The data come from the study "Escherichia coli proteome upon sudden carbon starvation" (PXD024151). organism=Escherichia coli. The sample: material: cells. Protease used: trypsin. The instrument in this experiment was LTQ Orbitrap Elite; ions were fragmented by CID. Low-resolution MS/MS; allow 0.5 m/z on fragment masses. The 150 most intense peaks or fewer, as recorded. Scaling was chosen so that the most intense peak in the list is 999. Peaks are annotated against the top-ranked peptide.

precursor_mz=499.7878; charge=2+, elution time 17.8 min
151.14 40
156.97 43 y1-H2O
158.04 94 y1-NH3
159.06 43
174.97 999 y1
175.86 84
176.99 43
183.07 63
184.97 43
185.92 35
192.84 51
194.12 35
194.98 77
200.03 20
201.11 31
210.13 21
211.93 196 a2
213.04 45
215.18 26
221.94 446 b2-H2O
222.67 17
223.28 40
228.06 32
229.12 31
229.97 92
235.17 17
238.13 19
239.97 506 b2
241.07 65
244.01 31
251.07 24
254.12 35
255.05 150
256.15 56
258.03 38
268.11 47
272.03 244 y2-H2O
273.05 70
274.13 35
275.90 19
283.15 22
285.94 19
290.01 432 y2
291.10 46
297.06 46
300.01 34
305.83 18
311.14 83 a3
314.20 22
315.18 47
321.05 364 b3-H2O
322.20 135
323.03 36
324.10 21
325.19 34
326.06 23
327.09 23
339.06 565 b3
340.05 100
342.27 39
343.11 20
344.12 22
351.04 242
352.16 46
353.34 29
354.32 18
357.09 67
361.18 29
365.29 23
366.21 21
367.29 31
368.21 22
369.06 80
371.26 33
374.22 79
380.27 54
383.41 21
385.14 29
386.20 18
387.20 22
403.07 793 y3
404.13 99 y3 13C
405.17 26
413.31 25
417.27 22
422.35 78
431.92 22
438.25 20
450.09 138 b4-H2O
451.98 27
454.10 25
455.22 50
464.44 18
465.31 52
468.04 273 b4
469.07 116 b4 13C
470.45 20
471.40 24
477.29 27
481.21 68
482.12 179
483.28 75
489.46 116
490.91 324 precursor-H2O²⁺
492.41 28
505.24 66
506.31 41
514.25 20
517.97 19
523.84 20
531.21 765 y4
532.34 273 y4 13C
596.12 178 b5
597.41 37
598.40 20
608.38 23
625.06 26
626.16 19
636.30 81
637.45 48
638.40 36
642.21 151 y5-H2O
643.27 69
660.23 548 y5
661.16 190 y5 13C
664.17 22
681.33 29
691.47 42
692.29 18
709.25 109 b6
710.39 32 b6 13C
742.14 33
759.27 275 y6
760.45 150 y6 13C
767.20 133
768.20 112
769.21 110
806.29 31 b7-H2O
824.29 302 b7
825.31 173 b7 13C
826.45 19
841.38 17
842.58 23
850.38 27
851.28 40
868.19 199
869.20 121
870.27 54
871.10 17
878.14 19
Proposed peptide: [-17.0265]-QKVEKLDR, probability 0.99
Modified residues: cyclisation to pyroglutamate on the N-terminus
Chemical formula: C43H75N13O14
Monoisotopic mass: 997.5556 Da
Error: +5.4 ppm
Matched intensity: 62%
Bonds covered: 6 of 7
Source protein: Peptide deformylase (def, P0A6K5)
Location: 157-164
Protein's organism: Escherichia coli